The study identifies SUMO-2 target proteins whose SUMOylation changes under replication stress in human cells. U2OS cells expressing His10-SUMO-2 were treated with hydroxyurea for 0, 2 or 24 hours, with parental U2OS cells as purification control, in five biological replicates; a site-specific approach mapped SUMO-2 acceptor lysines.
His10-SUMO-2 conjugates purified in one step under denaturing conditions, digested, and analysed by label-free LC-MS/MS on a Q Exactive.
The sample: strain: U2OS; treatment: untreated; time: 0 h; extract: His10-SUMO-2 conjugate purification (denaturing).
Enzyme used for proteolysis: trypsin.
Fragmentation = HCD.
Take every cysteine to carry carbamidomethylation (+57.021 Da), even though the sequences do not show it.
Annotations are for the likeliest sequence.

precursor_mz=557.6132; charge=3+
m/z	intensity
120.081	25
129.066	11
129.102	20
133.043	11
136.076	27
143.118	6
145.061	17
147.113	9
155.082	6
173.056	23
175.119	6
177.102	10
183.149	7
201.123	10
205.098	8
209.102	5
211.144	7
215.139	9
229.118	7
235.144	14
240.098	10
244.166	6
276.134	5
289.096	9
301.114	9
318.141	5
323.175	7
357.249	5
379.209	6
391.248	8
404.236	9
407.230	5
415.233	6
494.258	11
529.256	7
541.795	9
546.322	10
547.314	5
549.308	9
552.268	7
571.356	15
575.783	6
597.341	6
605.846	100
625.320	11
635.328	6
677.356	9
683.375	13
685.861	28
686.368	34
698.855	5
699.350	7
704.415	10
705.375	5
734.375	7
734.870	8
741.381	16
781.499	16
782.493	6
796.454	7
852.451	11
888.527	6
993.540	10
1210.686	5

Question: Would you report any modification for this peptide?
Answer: Yes, the peptide bears carbamylation on the N-terminus.

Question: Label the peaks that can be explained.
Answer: 147.113 y1, 683.375 y5, 796.454 y6, 1210.686 y10, 605.846 y10²⁺, 404.236 y10³⁺, 685.861 y11²⁺, 173.056 b1, 301.114 b2, 129.102 y1-H2O, 741.381 y12-NH3²⁺, 145.061 a1, 415.233 int. PGFL, 120.081 Imm-F, 133.043 Imm-C(cam), 686.368 y11²⁺ isotope

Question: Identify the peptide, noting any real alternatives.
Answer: (carb)-EQCPGFLLHGWRK
Certainty: almost certain